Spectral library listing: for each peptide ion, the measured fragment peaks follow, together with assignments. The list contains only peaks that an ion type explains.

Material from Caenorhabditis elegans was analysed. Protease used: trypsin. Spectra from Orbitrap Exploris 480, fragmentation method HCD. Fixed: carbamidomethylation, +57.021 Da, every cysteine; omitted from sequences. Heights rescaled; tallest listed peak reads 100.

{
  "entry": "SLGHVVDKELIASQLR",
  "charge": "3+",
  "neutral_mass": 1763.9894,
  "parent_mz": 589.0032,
  "ions": {"173.127": [36, "a2"], "175.117": [10, "y1"], "195.087": [8, "internal-GH"], "199.180": [6, "internal-LI-CO"], "201.122": [8, "b2"], "215.139": [6, "internal-EL-CO"], "227.175": [3, "internal-LI"], "243.133": [5, "internal-EL"], "244.128": [4, "internal-DK"], "288.203": [4, "y2"], "294.156": [6, "internal-GHV"], "367.207": [8, "a4"], "393.223": [3, "internal-GHVV"], "395.204": [13, "b4"], "416.257": [4, "y3"], "418.733": [3, "b8++"], "474.248": [14, "b9-H2O++"], "483.253": [23, "b9++"], "494.270": [16, "b5"], "503.291": [36, "y4"], "522.293": [9, "y14+++"], "529.321": [3, "y9++"], "539.796": [28, "b10++"], "556.324": [3, "y5-H2O"], "559.990": [3, "y15+++"], "574.327": [100, "y5"], "582.994": [4, "precursor-H2O+++"], "593.339": [13, "b6"], "596.336": [6, "b11++"], "685.902": [4, "y12++"], "687.411": [56, "y6"], "708.369": [13, "b7"], "773.936": [3, "y14-H2O++"], "782.940": [12, "y14++"], "800.495": [28, "y7"], "929.541": [13, "y8"], "947.491": [7, "b9-H2O"], "965.509": [7, "b9"], "1078.587": [7, "b10"], "1172.675": [3, "y10"]}
}
Reliability: near certain